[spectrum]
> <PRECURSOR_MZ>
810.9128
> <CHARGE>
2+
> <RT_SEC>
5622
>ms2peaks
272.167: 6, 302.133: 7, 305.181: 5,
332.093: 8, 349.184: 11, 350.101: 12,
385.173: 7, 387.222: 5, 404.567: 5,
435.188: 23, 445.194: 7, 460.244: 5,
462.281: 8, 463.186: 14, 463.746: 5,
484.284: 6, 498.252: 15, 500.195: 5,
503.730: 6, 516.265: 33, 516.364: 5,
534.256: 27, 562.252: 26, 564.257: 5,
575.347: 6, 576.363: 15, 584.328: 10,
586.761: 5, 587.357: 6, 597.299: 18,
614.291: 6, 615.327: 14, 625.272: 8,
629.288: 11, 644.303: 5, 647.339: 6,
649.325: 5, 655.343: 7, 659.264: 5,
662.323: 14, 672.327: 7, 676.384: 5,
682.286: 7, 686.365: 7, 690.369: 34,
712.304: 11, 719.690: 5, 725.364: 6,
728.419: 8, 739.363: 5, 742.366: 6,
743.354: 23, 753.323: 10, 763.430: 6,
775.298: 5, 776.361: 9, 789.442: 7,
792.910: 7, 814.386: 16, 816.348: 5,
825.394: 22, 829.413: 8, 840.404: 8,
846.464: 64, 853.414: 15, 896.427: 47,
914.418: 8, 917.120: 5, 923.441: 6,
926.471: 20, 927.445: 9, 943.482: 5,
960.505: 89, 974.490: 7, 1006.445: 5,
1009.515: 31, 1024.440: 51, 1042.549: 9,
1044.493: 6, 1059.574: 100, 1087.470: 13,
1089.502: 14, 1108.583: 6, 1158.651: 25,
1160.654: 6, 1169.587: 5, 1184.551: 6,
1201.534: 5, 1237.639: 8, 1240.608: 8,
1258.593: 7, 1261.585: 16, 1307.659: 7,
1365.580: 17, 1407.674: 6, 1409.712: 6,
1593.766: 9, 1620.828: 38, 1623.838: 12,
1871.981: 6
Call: EGM[Dioxidation]LVVNGVDLLSSR
Conf.: very likely, 85%
Not ruled out: n/a
Modifications: dioxidation on M3 | Calculated monoisotopic mass: 1619.8189 Da | Matched intensity: 39% | Bond coverage: 9 of 14 | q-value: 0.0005 | From protein: Protein-glutamine gamma-glutamyltransferase K (TGM1, P22735) | Residues: 107-121 | Species: Homo sapiens | Neutral mass: 1619.811 Da | Residues the ladder does not order: E1-M3, S13-R15
Marked peaks:
- b3-H2O, 332.093
- y3, 349.184
- b3, 350.101
- a4, 435.188
- b4, 463.186
- a5, 534.256
- b5, 562.252
- y5, 575.347
- y6, 690.369
- y7, 789.442
- b8-H2O, 814.386
- y8, 846.464
- b9-NH3, 914.418
- y9-NH3, 943.482
- y9, 960.505
- y10-NH3, 1042.549
- y10, 1059.574
- y11, 1158.651
- precursor, 1620.828

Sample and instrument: The sample was obtained from Homo sapiens. Recorded for this sample: material: esophageal biopsy. The sample was digested using trypsin. The measurements were made on timsTOF Pro 2.